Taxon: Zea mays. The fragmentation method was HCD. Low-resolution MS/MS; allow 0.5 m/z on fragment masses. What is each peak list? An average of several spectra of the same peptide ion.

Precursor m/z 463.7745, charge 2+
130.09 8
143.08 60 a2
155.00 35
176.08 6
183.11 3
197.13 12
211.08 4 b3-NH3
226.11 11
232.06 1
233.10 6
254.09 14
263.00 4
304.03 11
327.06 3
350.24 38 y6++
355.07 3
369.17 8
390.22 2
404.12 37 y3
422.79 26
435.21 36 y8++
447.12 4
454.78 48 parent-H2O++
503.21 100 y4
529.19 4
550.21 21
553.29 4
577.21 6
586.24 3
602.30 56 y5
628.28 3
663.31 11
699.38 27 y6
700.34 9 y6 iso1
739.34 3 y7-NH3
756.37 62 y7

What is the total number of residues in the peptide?
The peptide is 9 residues long.

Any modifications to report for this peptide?
Nope.

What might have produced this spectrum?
{"GLGPVVQTR": 0.99}

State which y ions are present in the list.
y3, y4, y5, y6, y7 and y8.